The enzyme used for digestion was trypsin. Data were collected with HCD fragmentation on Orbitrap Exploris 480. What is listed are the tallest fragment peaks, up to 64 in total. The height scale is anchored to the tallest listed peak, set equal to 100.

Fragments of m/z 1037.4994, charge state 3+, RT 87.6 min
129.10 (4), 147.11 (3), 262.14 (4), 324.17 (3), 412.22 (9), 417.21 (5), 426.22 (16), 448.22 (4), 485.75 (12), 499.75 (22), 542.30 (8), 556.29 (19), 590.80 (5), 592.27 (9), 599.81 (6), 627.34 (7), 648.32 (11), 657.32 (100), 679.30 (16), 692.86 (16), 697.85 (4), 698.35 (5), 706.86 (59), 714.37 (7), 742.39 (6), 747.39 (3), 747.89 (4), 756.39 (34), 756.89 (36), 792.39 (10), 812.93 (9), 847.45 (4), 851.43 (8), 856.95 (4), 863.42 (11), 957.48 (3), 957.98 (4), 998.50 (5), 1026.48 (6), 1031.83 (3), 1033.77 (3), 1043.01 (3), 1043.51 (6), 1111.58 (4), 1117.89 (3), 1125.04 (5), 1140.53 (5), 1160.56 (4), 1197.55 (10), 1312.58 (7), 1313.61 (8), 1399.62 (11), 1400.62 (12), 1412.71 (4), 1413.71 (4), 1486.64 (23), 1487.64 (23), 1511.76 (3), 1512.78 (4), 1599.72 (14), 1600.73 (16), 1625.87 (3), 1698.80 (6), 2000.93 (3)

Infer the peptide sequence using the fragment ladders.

Precursor m/z 1037.4994 at 3+ works out to 3109.476 Da neutral mass.

y ladder, read from the C-terminal end, beginning with water plus a proton (19.018):
y1 147.11: +128.09 = K
y2 262.14: +115.03 = D
y3 448.22: +186.08 = W
y5 592.27: +144.05 = a gap, perhaps G + S
y6 679.30: +87.03 = S
y7 792.39: +113.09 = L/I
y8 863.42: +71.03 = A
y9 1026.48: +163.06 = Y
y10 1140.53: +114.05 = N
y11 1197.55: +57.02 = G
y12 1312.58: +115.03 = D
y13 1399.62: +87.04 = S
y14 1486.64: +87.02 = S
y15 1599.72: +113.08 = L/I
y16 1698.80: +99.08 = V
Delta mass, final y ion to intact peptide (MH+): 1411.68 = an unassigned stretch

b ions in order from the N-terminus, measured from a proton (1.007):
b 627.34: +626.33 = an unassigned stretch
b 714.37: +87.03 = S
b 851.43: +137.06 = H
b 998.50: +147.07 = F
b 1111.58: +113.08 = L/I
b 1412.71: +301.13 = an unassigned stretch

That gives [gap 626.33]SHFL[gap 301.13]VLSSDGNYALS[gap 144.05]WDK; these steps do not settle the rest. Read L as L or I.

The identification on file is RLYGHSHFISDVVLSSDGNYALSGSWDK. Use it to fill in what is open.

RLYGH weighs 626.329, for the gap of 626.33.
SDV weighs 301.127, for the gap of 301.13.
GS weighs 144.053, for the gap of 144.05.
The whole peptide comes to 3109.489 Da, against 3109.476 measured.

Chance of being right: 0.99
Peak labels: 129.10 -> y1-H2O, 147.11 -> y1, 262.14 -> y2, 417.21 -> b7-H2O++, 426.22 -> b7++, 448.22 -> y3, 499.75 -> b8++, 556.29 -> b9++, 590.80 -> b10-H2O++, 592.27 -> y5, 599.81 -> b10++, 627.34 -> b5, 648.32 -> b11-H2O++, 657.32 -> b11++, 679.30 -> y6, 697.85 -> b12-H2O++, 698.35 -> b12-H2O++ isotope, 706.86 -> b12++, 714.37 -> b6, 747.39 -> b13-H2O++, 747.89 -> b13-NH3++, 756.39 -> b13++, 756.89 -> b13++ isotope, 792.39 -> y7, 812.93 -> b14++, 847.45 -> b15-H2O++, 851.43 -> b7, 863.42 -> y8, 957.48 -> b17++, 957.98 -> b17++ isotope, 998.50 -> b8, 1026.48 -> y9, 1031.83 -> precursor-NH3+++, 1043.01 -> b19++, 1043.51 -> b19++ isotope, 1111.58 -> b9, 1140.53 -> y10, 1197.55 -> y11, 1312.58 -> y12, 1399.62 -> y13, 1400.62 -> y13 isotope, 1412.71 -> b12, 1413.71 -> b12 isotope, 1486.64 -> y14, 1487.64 -> y14 isotope, 1599.72 -> y15, 1600.73 -> y15 isotope, 1698.80 -> y16